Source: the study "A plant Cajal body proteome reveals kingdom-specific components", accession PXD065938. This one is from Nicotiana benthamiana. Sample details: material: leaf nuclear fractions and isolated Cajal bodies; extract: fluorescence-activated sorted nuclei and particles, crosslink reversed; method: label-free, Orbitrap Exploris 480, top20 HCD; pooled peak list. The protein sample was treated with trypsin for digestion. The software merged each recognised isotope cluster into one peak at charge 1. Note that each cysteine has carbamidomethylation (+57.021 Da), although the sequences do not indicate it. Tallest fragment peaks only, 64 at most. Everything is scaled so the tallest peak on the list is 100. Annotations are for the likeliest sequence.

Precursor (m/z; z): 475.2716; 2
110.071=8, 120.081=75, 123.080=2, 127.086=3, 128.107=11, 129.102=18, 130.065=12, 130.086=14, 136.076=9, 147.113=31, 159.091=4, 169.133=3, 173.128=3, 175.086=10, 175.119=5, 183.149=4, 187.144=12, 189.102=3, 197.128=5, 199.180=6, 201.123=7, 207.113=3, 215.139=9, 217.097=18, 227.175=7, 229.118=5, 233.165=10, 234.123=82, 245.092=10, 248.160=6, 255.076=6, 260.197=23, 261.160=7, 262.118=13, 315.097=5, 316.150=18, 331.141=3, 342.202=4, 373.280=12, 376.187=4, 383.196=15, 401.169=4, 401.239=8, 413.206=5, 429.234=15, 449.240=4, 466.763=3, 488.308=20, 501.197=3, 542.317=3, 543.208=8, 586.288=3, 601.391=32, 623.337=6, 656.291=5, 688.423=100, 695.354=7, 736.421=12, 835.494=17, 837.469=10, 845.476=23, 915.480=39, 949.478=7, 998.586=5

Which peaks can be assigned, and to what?
120.081 immonium F | 129.102 y1-H2O | 130.086 y1-NH3 | 147.113 y1 | 173.128 SL-CO internal | 199.180 IL-CO internal | 201.123 SL internal | 227.175 IL internal | 229.118 LD internal | 234.123 a2 | 245.092 b2-NH3 | 260.197 y2 | 262.118 b2 | 316.150 SLD internal | 331.141 b3-H2O | 342.202 LDI internal | 373.280 y3 | 429.234 SLDI internal | 466.763 p-NH3 2+ | 488.308 y4 | 601.391 y5 | 688.423 y6 | 835.494 y7

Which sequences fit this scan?
NFSLDILK, 0.99

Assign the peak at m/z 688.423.
The peak at m/z 688.423 is the ion y6, which here means the last 6 residues (SLDILK), charge 1+.

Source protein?
Allene oxide synthase-like (LOC104240393, A0A1U7Y426, Nicotiana sylvestris), residues 150 to 157; it is shared, with other genes numbering 1.